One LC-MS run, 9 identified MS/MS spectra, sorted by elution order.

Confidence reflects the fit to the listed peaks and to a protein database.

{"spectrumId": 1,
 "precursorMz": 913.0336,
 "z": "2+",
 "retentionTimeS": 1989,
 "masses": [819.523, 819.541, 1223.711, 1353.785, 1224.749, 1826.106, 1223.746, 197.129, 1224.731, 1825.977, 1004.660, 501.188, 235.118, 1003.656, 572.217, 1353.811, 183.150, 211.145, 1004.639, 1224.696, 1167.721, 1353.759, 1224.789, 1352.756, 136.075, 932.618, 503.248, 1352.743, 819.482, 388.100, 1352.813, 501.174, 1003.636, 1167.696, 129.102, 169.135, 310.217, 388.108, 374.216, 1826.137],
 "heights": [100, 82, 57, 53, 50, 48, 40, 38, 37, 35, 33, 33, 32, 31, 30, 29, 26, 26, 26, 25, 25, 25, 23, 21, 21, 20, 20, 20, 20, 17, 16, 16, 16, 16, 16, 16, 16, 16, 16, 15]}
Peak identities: 819.523 y7 | 932.618 y8 | 1003.636 y9 | 1223.711 y11 | 1352.756 y12 | 197.129 b2 | 310.217 b3 | 169.135 a2 | 503.248 internal PIYE | 136.075 Y immonium | 1224.696 y11+i | 1224.731 y11+i | 1353.759 y12+i
Candidate peptides:
  VPIYEGYALPHAILRL (confidence 0.90)
Calculated mass: 1824.0298 Da | Mass error: +12.5 ppm | Measured neutral mass: 1824.053 Da

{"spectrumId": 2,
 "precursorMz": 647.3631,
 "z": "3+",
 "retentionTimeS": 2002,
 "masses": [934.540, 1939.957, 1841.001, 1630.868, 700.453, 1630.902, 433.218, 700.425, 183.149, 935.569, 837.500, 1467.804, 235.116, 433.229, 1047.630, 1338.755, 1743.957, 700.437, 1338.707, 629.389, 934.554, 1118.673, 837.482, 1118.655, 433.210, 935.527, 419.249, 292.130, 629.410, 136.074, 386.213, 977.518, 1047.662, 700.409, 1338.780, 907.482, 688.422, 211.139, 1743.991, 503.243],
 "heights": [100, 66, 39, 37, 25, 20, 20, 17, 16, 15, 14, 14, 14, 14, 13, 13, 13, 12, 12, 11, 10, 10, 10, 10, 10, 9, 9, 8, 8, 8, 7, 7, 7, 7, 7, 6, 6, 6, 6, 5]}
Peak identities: 629.389 y5 | 700.437 y6 | 837.500 y7 | 419.249 y7^2 | 934.540 y8 | 1047.630 y9 | 1118.673 y10 | 1338.755 y12 | 1467.804 y13 | 1630.868 y14 | 1743.957 y15 | 1841.001 y16 | 386.213 y3-NH3 | 235.116 internal PH | 292.130 internal GYA | 688.422 internal PHAILR | 136.074 Y immonium
Candidate peptides:
  VPIYEGYALPHAILRLD (confidence 0.99)
Calculated mass: 1939.0567 Da | Mass error: +5.5 ppm | Measured neutral mass: 1939.067 Da

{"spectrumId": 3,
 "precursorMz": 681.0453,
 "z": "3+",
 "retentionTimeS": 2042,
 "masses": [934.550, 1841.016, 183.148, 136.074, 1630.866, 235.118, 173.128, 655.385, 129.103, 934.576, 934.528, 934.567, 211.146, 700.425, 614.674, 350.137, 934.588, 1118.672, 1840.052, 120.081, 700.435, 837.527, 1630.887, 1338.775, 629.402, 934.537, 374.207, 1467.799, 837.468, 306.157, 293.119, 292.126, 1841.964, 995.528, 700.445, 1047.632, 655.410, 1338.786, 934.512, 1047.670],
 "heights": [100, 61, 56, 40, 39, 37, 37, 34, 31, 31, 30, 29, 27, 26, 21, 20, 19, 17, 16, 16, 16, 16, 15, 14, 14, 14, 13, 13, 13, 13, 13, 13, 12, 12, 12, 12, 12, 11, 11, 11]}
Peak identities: 629.402 y5 | 700.435 y6 | 934.550 y8 | 1047.632 y9 | 1118.672 y10 | 1338.775 y12 | 1467.799 y13 | 1630.866 y14 | 1841.016 y16 | 173.128 a2 | 292.126 internal GYA | 306.157 internal PHA | 350.137 internal YEG | 374.207 internal PIY | 136.074 Y immonium
Candidate peptides:
  TVPIYEGYALPHAILRLD (confidence 0.99)
Calculated mass: 2040.1044 Da | Mass error: +4.7 ppm | Measured neutral mass: 2040.114 Da

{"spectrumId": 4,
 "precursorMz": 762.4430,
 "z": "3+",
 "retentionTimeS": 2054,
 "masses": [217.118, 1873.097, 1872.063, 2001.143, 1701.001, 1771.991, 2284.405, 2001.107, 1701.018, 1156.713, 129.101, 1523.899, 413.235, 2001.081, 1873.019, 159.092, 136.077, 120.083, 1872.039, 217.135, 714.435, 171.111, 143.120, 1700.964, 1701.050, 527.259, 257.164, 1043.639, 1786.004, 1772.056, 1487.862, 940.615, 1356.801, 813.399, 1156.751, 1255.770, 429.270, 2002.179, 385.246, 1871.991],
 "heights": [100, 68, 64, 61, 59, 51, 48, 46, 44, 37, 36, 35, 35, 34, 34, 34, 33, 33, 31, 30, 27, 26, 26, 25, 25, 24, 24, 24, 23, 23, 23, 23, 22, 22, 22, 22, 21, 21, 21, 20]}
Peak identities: 217.118 y2 | 1043.639 y9 | 1156.713 y10 | 1255.770 y11 | 1356.801 y12 | 1487.862 y13 | 1700.964 y16 | 1771.991 y17 | 1873.019 y18 | 171.111 b2 | 413.235 b4 | 143.120 a2 | 385.246 a4
Candidate peptides:
  LGIETAGGVMTVLIKRNTTIPT (confidence 0.99)
Calculated mass: 2284.2825 Da | Mass error: +10.8 ppm | Measured neutral mass: 2284.307 Da

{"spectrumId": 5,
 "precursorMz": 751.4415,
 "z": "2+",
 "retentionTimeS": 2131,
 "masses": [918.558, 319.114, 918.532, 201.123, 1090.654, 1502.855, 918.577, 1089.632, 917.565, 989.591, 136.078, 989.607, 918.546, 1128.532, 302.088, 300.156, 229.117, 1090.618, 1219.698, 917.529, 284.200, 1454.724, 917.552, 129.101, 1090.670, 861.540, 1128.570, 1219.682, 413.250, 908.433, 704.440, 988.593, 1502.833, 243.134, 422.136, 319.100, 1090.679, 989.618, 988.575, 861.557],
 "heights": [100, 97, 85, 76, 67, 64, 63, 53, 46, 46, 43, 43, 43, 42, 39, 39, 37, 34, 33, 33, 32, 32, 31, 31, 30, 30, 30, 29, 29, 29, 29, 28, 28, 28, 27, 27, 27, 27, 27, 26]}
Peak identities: 704.440 y6 | 917.552 y9 | 988.593 y10 | 1089.632 y11 | 284.200 b3 | 413.250 b4 | 129.101 y1-H2O | 1090.618 y11+i
Candidate peptides:
  LGIETAGGVMTVLIK (confidence 0.90)
Calculated mass: 1500.8586 Da | Mass error: +6.6 ppm | Measured neutral mass: 1500.868 Da

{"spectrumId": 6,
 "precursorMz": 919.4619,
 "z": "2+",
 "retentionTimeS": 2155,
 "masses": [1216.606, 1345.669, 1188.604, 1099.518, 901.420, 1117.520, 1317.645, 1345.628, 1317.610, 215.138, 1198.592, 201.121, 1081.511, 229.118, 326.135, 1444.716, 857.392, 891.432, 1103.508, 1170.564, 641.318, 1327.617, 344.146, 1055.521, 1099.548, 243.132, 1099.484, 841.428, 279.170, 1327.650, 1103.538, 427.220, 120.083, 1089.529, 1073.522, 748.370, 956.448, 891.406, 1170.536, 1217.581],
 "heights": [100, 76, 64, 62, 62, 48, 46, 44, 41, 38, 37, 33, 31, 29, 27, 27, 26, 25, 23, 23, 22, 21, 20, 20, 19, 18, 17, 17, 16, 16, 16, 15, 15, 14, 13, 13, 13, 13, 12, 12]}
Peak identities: 279.170 y2 | 243.132 b2 | 748.370 b6 | 1117.520 b10 | 1216.606 b11 | 1345.628 b12 | 1444.716 b13 | 1073.522 y10-NH3 | 901.420 b8-H2O | 1099.518 b10-H2O | 1198.592 b11-H2O | 1327.617 b12-H2O | 215.138 a2 | 1089.529 a10 | 1188.604 a11 | 1317.645 a12 | 201.121 internal TV | 229.118 internal VE | 326.135 internal EVD-H2O | 344.146 internal EVD | 427.220 internal PTVE | 641.318 internal PTVEVD | 120.083 F immonium
Candidate peptides:
  EIFDSRGNPTVEVDLF (confidence 0.90)
Calculated mass: 1836.8894 Da | Mass error: +10.8 ppm | Measured neutral mass: 1836.909 Da

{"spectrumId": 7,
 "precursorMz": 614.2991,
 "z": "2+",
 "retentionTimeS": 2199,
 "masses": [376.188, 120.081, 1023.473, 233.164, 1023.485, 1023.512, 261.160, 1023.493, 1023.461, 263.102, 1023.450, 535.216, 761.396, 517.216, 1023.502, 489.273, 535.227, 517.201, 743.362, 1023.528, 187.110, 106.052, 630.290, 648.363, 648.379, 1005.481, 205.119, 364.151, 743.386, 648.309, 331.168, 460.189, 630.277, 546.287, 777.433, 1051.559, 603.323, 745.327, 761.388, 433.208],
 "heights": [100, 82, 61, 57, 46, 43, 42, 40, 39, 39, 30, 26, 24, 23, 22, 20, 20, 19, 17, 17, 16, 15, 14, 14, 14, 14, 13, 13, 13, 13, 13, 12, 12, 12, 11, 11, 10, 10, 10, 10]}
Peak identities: 106.052 y1 | 205.119 y2 | 261.160 b2 | 376.188 b3 | 489.273 b4 | 546.287 b5 | 603.323 b6 | 761.388 b8 | 1023.473 b10 | 187.110 y2-H2O | 743.362 b8-H2O | 1005.481 b10-H2O | 233.164 a2 | 263.102 internal FD | 364.151 internal TFD | 433.208 internal FDLG | 120.081 F immonium
Candidate peptides:
  IFDLGGGTFDVS (confidence 0.99)
Calculated mass: 1226.5819 Da | Mass error: +1.4 ppm | Measured neutral mass: 1226.584 Da

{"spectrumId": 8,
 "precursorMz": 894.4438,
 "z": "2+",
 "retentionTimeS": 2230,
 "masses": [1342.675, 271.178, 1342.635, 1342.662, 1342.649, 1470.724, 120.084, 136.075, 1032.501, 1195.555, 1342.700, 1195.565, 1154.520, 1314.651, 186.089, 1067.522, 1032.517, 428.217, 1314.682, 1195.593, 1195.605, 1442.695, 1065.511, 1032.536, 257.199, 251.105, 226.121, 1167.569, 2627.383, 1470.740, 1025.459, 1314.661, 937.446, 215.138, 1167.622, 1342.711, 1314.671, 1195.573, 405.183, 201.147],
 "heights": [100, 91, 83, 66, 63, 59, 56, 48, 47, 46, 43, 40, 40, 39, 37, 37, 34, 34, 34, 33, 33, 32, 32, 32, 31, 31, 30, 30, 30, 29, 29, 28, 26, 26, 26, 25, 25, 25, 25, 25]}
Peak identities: 1342.635 y11 | 186.089 b3 | 1032.517 b10 | 1195.573 b11 | 1342.649 b12 | 1470.724 b13 | 428.217 y4-H2O | 1314.651 a12 | 405.183 internal FQE | 120.084 F immonium | 136.075 Y immonium
Candidate peptides:
  AGGLFSIDRDYFQEIG (confidence 0.90)
Calculated mass: 1786.8526 Da | Mass error: +11.4 ppm | Measured neutral mass: 1786.873 Da

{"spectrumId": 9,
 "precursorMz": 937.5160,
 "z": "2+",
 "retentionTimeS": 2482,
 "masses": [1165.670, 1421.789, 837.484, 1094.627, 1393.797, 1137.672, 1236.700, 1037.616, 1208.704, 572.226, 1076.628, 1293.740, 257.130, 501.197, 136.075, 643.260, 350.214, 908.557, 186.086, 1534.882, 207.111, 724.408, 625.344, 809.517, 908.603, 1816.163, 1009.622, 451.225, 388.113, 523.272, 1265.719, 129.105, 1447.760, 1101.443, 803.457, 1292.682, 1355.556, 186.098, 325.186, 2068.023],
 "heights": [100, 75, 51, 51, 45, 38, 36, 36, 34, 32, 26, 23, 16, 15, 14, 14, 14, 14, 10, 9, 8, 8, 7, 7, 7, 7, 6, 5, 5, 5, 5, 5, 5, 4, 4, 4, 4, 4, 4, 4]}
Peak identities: 625.344 b5 | 724.408 b6 | 837.484 b7 | 1037.616 b9 | 1094.627 b10 | 1165.670 b11 | 1236.700 b12 | 1293.740 b13 | 1421.789 b14 | 1534.882 b15 | 803.457 b16^2 | 451.225 b4-H2O | 1076.628 b10-H2O | 1009.622 a9 | 1137.672 a11 | 1208.704 a12 | 1265.719 a13 | 1393.797 a14 | 186.086 internal GQ | 257.130 internal AGQ | 136.075 Y immonium
Candidate peptides:
  (ac)-SEPIRVLVTGAAGQIAYS (confidence 0.99)
Calculated mass: 1872.9945 Da | Mass error: +12.2 ppm | Measured neutral mass: 1873.017 Da

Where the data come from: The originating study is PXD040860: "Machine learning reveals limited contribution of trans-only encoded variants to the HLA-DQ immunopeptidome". Species: Homo sapiens. Experimental condition: run type: fraction series; strain: IHW09090; material: HLA-homozygous B lymphoblastoid cells; medium: RPMI with 15% fetal bovine serum and sodium pyruvate; extract: HLA-DQ-bound peptides (SPVL3 antibody affinity eluate); fraction: RP-HPLC fraction 25. Undigested sample; no protease applied. Spectra from TripleTOF 5600.